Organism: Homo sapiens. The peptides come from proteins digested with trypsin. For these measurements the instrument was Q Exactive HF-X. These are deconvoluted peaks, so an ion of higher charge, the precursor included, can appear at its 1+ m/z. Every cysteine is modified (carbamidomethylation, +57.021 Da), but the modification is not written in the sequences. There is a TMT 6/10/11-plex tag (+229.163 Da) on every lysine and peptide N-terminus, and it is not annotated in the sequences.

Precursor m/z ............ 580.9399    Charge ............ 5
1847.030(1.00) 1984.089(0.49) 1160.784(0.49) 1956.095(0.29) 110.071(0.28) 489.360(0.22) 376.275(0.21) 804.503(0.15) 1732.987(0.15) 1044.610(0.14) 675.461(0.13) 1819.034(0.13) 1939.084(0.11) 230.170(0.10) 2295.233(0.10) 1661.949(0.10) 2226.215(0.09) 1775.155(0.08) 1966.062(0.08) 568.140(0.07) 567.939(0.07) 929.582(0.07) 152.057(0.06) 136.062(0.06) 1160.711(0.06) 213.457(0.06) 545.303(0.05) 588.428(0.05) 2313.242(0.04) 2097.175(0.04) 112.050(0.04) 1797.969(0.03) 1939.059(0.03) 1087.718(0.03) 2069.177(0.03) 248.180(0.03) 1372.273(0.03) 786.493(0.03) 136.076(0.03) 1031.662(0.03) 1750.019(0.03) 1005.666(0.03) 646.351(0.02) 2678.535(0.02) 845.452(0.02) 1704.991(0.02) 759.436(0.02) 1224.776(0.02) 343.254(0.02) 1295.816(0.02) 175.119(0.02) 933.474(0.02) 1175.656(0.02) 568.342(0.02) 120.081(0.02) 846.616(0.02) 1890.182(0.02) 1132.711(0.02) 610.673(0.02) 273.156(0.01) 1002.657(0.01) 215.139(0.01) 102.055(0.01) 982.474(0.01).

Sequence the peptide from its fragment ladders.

The precursor at m/z 580.9399 with charge 5+ has a neutral mass of 2899.663 Da.

Series: y; read from: C-terminus; start: water plus a proton (19.018):
y1 376.275: +357.257 = K(+229.16)
y2 489.360: +113.085 = L/I
y3 588.428: +99.068 = V
y4 675.461: +87.033 = S
y5 804.503: +129.042 = E
Final y -> MH+: 2096.17 = residues not identified by this step

Here is the b series, read from the N-terminus and starting from a proton (1.007):
b1 343.254: +342.247 = L/I with the terminal +229.16
b? 929.582: +586.328 = residues not identified by this step
b? 1044.610: +115.028 = D
b? 1175.656: +131.046 = M
b? 1661.949: +486.293 = a gap that fits E + K(+229.16) (order open)
b? 1732.987: +71.038 = A
b? 1847.030: +114.043 = N
b? 1984.089: +137.059 = H
b? 2097.175: +113.086 = L/I
b? 2226.215: +129.040 = E
b? 2313.242: +87.027 = S
Step from the last b ion to MH+ less water: 569.42 = residues not identified by this step

That gives L<586.328>DM<486.293>ANHLESVLK; these steps do not settle the rest. L = Leu or Ile.

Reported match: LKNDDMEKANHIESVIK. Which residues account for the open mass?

586.328: K[TMT6plex]ND, 586.328 by calculation
486.293: EK[TMT6plex], 486.300 by calculation
Its calculated mass is 2899.661 Da, and the precursor gives 2899.663.

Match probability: 99%
Ion assignments:
m/z 102.055: imm(E)
m/z 110.071: imm(H)
m/z 230.170: whole tag
m/z 343.254: b1
m/z 376.275: y1
m/z 489.360: y2
m/z 588.428: y3
m/z 675.461: y4
m/z 786.493: y5-H2O
m/z 804.503: y5
m/z 929.582: b4
m/z 1044.610: b5
m/z 1175.656: b6
m/z 1661.949: b8
m/z 1704.991: a9
m/z 1732.987: b9
m/z 1819.034: a10
m/z 1847.030: b10
m/z 1956.095: a11
m/z 1966.062: b11-H2O
m/z 1984.089: b11
m/z 2069.177: a12
m/z 2097.175: b12
m/z 2226.215: b13
m/z 2295.233: b14-H2O
m/z 2313.242: b14